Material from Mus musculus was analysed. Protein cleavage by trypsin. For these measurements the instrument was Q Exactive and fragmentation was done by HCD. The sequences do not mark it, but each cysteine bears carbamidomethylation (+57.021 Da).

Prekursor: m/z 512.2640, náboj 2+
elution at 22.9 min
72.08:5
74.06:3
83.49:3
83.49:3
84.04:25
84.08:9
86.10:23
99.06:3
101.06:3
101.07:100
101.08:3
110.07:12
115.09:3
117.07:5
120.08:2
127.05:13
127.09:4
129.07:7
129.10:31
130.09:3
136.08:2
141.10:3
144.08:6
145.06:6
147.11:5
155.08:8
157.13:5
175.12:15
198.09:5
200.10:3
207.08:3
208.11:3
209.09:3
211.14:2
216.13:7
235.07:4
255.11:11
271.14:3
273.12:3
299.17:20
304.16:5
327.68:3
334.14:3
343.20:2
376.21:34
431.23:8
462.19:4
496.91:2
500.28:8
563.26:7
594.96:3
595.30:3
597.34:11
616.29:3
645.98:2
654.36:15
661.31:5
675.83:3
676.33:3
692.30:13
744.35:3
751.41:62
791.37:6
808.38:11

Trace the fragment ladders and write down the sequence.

A precursor at m/z 512.2640 with charge 2+ means a neutral mass of 1022.513 Da.

y ladder from the C-terminus, baseline water + proton = 19.018:
y1 175.12: +156.10 = R
y2 304.16: +129.04 = E
y4 500.28: +196.12 = possibly P + V
y5 597.34: +97.06 = P
y6 654.36: +57.02 = G
y7 751.41: +97.05 = P
Going from the last y ion to the whole peptide (MH+): 272.11 = an unresolved gap

b ladder, read from the N-terminal end, beginning with a proton (1.007):
b2 145.06: +144.05 = possibly G + S
b3 273.12: +128.06 = Q

That gives <gap 144.05>QPGP<gap 196.12>ER; these steps do not settle the rest.

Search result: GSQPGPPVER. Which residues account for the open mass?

GS accounts for the 144.05 gap (calc. 144.053).
PV accounts for the 196.12 gap (calc. 196.121).
The whole peptide comes to 1022.515 Da, against 1022.513 measured.

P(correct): 0.99
Marked peaks: [(175.12, "y1"), (304.16, "y2"), (500.28, "y4"), (597.34, "y5"), (299.17, "y5²⁺"), (654.36, "y6"), (327.68, "y6²⁺"), (751.41, "y7"), (376.21, "y7²⁺"), (145.06, "b2"), (273.12, "b3"), (431.23, "y8-H2O²⁺"), (127.05, "b2-H2O"), (255.11, "b3-H2O"), (117.07, "a2"), (72.08, "immonium V"), (84.04, "immonium E-H2O"), (101.07, "immonium Q")]